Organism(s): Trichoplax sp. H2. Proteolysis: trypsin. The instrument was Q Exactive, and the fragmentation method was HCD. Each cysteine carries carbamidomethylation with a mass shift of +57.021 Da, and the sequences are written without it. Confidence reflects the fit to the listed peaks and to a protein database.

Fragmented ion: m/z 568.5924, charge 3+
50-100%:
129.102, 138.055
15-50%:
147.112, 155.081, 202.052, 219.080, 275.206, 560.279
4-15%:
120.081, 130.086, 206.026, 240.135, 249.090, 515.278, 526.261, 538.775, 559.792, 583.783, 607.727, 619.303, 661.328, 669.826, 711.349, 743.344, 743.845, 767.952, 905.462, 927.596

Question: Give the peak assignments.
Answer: 120.081 is imm(F), 129.102 is y1-H2O, 130.086 is y1-NH3, 147.112 is y1, 155.081 is b2-CH4SO, 219.080 is b2, 275.206 is y2, 515.278 is y4-H2O, 583.783 is y9++, 619.303 is y10++, 669.826 is y11++, 711.349 is y12-CH4SO++, 743.344 is y12++, 743.845 is y12++ 13C, 905.462 is y7

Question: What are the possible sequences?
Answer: AM(ox)M(ox)TANFEKDEEKK, confident

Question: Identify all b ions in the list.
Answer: b2.

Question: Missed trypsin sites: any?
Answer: After K9 and K13; 2 in total.

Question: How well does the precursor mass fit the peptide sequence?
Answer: The calculated m/z comes out at 568.5920, for an error of +0.7 ppm.

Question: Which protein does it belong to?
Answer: Uncharacterized protein (TRIADDRAFT_64073, B3S2F6, Trichoplax adhaerens), residues 103 to 116.